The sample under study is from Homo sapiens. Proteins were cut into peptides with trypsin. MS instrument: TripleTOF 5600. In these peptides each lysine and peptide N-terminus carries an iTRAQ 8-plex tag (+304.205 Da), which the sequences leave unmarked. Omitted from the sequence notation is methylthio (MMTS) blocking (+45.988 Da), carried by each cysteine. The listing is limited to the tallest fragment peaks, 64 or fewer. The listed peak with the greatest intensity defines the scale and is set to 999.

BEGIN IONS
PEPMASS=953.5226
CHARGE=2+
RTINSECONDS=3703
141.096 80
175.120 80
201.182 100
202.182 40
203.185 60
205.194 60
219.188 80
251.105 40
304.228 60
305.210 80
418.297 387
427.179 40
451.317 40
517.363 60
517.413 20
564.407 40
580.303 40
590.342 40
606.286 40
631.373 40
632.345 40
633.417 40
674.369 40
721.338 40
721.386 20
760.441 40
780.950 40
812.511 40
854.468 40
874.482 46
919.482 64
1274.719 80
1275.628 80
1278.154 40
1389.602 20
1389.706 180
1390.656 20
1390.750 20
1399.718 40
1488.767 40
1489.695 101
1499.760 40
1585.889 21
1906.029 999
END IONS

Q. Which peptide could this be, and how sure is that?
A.
1. LVDQNIFSFYLSR: 99%

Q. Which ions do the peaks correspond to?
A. 175.120 -> y1, 418.297 -> b1, 517.363 -> b2, 760.441 -> b4, 874.482 -> b5, 919.482 -> y7, 1389.706 -> y11, 1488.767 -> y12

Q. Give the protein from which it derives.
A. Cathepsin D (CTSD, P07339), residues 223 to 235.